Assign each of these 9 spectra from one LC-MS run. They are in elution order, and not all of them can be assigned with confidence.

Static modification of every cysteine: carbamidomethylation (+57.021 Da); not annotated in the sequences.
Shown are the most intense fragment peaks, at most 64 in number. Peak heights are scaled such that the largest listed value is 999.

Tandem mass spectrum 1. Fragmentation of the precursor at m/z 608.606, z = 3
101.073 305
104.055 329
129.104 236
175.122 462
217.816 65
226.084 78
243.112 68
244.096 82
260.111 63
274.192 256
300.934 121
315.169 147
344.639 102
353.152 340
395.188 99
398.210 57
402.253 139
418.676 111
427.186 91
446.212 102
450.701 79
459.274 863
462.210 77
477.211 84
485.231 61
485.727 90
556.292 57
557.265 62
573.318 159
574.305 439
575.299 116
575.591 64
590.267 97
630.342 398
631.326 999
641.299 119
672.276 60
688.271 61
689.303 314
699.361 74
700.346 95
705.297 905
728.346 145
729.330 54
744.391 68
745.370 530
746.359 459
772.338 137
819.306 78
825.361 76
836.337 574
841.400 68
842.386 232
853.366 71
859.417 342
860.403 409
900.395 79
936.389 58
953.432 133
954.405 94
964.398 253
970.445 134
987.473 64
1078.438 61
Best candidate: no reliable match

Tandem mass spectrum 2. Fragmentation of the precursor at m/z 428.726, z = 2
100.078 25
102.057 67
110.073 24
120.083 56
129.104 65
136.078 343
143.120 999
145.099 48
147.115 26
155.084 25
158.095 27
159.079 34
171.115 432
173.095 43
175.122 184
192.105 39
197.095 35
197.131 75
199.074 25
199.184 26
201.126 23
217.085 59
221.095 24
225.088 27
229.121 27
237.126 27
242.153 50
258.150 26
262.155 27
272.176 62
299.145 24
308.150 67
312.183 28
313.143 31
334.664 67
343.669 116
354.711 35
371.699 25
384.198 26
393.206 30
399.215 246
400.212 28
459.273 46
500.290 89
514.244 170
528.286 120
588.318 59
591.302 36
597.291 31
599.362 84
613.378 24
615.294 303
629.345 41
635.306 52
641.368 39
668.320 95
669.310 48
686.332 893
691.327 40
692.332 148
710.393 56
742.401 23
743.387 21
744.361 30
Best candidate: unknown

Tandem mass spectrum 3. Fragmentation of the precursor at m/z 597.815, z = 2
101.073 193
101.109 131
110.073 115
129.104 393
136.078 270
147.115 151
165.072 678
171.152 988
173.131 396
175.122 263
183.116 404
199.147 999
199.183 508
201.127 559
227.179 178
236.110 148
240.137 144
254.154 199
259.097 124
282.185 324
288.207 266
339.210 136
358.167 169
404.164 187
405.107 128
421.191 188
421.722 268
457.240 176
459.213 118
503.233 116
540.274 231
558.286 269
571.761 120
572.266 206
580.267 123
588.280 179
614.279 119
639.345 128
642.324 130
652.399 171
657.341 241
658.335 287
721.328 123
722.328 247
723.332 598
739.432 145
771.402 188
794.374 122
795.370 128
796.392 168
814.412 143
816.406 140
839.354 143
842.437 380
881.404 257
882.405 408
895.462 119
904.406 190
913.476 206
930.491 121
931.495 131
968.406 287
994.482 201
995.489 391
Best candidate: unidentified

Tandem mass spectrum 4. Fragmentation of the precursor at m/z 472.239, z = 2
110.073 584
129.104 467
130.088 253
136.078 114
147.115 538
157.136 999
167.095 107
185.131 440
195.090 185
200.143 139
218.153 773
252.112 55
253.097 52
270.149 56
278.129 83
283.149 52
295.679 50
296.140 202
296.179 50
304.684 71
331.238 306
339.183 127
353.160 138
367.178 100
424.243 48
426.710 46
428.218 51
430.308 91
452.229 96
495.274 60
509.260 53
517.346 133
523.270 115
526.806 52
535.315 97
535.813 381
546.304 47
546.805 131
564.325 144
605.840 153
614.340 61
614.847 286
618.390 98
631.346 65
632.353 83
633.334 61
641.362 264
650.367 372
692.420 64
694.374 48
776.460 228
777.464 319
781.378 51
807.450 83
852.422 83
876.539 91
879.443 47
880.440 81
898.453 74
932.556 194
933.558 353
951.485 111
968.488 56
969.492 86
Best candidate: not identified

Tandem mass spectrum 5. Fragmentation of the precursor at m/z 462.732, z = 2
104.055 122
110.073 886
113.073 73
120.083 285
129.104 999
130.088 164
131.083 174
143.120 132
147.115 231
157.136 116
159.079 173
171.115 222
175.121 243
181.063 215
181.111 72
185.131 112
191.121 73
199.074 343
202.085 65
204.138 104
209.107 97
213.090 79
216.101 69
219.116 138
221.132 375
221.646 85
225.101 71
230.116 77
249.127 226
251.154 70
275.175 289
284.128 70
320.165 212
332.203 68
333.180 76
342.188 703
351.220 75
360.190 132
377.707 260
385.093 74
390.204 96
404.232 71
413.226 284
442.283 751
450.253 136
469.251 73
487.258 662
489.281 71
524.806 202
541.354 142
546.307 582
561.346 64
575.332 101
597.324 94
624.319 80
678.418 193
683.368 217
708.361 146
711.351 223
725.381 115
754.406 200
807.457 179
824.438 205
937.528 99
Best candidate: unassigned

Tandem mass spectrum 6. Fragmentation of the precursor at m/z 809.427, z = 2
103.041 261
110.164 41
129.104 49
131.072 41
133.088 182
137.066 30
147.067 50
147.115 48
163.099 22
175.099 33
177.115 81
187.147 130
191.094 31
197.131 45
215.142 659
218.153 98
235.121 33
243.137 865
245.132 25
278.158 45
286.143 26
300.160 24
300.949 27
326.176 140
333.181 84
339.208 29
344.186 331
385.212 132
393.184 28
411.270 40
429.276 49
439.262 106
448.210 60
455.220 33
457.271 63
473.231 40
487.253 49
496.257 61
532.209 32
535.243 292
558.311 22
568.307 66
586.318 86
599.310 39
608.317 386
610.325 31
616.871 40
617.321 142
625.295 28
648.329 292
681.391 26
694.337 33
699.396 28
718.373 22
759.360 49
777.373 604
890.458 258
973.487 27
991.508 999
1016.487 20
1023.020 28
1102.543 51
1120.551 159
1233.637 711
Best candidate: LTEELLSEGEIQEK
Posterior probability: 75%
Next best: something unlisted [25%]
Explained peaks:
103.041 261 unknown
110.164 41 unknown
129.104 49 y1-H2O
131.072 41 unknown
133.088 182 unknown
137.066 30 unknown
147.067 50 unknown
147.115 48 y1
163.099 22 unknown
175.099 33 unknown
177.115 81 unknown
187.147 130 a2
191.094 31 unknown
197.131 45 b2-H2O
215.142 659 b2
218.153 98 unknown
235.121 33 unknown
243.137 865 unknown
245.132 25 unknown
278.158 45 unknown
286.143 26 unknown
300.160 24 unknown
300.949 27 unknown
326.176 140 b3-H2O
333.181 84 unknown
339.208 29 unknown
344.186 331 b3
385.212 132 unknown
393.184 28 unknown
411.270 40 unknown
429.276 49 unknown
439.262 106 unknown
448.210 60 unknown
455.220 33 b4-H2O
457.271 63 unknown
473.231 40 b4
487.253 49 unknown
496.257 61 unknown
532.209 32 unknown
535.243 292 unknown
558.311 22 unknown
568.307 66 b5-H2O
586.318 86 b5
599.310 39 unknown
608.317 386 unknown
610.325 31 unknown
616.871 40 unknown
617.321 142 unknown
625.295 28 unknown
648.329 292 unknown
681.391 26 b6-H2O
694.337 33 unknown
699.396 28 b6
718.373 22 unknown
759.360 49 unknown
777.373 604 unknown
890.458 258 unknown
973.487 27 unknown
991.508 999 unknown
1016.487 20 unknown
1023.020 28 unknown
1102.543 51 unknown
1120.551 159 unknown
1233.637 711 unknown

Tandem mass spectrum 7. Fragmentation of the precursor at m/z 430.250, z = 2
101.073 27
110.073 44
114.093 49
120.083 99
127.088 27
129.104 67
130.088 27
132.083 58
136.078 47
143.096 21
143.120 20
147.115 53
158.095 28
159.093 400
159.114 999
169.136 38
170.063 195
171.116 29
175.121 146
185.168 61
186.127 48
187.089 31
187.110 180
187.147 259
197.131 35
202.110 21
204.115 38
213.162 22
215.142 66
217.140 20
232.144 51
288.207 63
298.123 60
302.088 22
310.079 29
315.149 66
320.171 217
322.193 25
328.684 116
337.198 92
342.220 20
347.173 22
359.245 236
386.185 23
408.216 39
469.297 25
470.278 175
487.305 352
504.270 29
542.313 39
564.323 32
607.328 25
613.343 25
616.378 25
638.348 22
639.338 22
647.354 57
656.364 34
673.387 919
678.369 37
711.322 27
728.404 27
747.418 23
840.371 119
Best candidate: SVWQALR
Posterior probability: 95%
Next best: nothing close
Modifications: none; Elemental formula: C39H62N12O10; Matched intensity: 62%; Cleavages seen: 5 of 6; Residues whose order the peaks leave open: S1-V2
Explained peaks:
101.073 27 imm. Q
110.073 44 unknown
114.093 49 unknown
120.083 99 unknown
127.088 27 unknown
129.104 67 unknown
130.088 27 unknown
132.083 58 unknown
136.078 47 unknown
143.096 21 unknown
143.120 20 unknown
147.115 53 unknown
158.095 28 y1-NH3
159.093 400 imm. W
159.114 999 a2
169.136 38 unknown
170.063 195 unknown
171.116 29 unknown
175.121 146 y1
185.168 61 unknown
186.127 48 unknown
187.089 31 unknown
187.110 180 b2
187.147 259 unknown
197.131 35 unknown
202.110 21 unknown
204.115 38 unknown
213.162 22 unknown
215.142 66 unknown
217.140 20 unknown
232.144 51 unknown
288.207 63 y2
298.123 60 unknown
302.088 22 unknown
310.079 29 unknown
315.149 66 internal WQ
320.171 217 unknown
322.193 25 unknown
328.684 116 y5-NH3^2+
337.198 92 y5^2+
342.220 20 y3-NH3
347.173 22 unknown
359.245 236 y3
386.185 23 internal WQA
408.216 39 unknown
469.297 25 y4-H2O
470.278 175 y4-NH3
487.305 352 y4
504.270 29 unknown
542.313 39 unknown
564.323 32 unknown
607.328 25 unknown
613.343 25 unknown
616.378 25 unknown
638.348 22 unknown
639.338 22 unknown
647.354 57 unknown
656.364 34 y5-NH3
673.387 919 y5
678.369 37 unknown
711.322 27 unknown
728.404 27 unknown
747.418 23 unknown
840.371 119 unknown

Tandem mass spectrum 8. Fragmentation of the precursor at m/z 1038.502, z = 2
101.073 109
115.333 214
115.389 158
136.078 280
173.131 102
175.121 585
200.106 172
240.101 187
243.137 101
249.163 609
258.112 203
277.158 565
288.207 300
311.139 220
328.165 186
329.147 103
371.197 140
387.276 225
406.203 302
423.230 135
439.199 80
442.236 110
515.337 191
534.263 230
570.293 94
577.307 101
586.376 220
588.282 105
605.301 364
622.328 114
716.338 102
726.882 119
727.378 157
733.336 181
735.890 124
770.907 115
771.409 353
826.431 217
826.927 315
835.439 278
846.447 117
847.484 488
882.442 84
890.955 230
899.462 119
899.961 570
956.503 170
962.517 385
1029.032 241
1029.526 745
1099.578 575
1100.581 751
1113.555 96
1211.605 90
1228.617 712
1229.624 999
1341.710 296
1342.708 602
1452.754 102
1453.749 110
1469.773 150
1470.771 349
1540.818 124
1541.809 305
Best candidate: none found

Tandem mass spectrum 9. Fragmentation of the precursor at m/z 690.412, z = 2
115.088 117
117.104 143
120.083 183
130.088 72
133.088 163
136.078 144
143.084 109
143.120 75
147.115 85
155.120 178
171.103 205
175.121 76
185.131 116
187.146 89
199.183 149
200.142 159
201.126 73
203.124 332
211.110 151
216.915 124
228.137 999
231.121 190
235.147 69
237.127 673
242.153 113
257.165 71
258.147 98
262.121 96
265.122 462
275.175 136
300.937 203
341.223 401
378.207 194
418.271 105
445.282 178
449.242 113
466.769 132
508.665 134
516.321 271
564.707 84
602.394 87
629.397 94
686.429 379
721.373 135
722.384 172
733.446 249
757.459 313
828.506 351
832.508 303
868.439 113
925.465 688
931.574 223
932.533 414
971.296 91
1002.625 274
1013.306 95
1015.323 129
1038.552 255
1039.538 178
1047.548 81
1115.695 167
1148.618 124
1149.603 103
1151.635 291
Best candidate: TYLAVVMAISALK
Posterior probability: 70%
Next best: TYLAVVMAIASLK [25%]
Explained peaks for the leading candidate:
115.088 117 unknown
117.104 143 unknown
120.083 183 unknown
130.088 72 y1-NH3
133.088 163 unknown
136.078 144 imm. Y
143.084 109 unknown
143.120 75 unknown
147.115 85 y1
155.120 178 unknown
171.103 205 unknown
175.121 76 unknown
185.131 116 unknown
187.146 89 unknown
199.183 149 unknown
200.142 159 unknown
201.126 73 unknown
203.124 332 unknown
211.110 151 unknown
216.915 124 unknown
228.137 999 unknown
231.121 190 unknown
235.147 69 unknown
237.127 673 a2
242.153 113 unknown
257.165 71 unknown
258.147 98 unknown
262.121 96 unknown
265.122 462 b2
275.175 136 unknown
300.937 203 unknown
341.223 401 unknown
378.207 194 b3
418.271 105 y4
445.282 178 unknown
449.242 113 b4
466.769 132 unknown
508.665 134 unknown
516.321 271 unknown
564.707 84 unknown
602.394 87 y6
629.397 94 unknown
686.429 379 unknown
721.373 135 unknown
722.384 172 unknown
733.446 249 y7
757.459 313 unknown
828.506 351 unknown
832.508 303 y8
868.439 113 unknown
925.465 688 unknown
931.574 223 y9
932.533 414 unknown
971.296 91 unknown
1002.625 274 y10
1013.306 95 unknown
1015.323 129 unknown
1038.552 255 unknown
1039.538 178 unknown
1047.548 81 unknown
1115.695 167 y11
1148.618 124 unknown
1149.603 103 unknown
1151.635 291 unknown

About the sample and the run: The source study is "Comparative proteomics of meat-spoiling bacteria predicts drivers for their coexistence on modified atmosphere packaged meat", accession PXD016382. Sample conditions: material: bacterial cells; medium: meat simulation medium; time: exponential growth phase. Digestion enzyme: trypsin. Instrument: Q Exactive HF-X (fragmentation by HCD).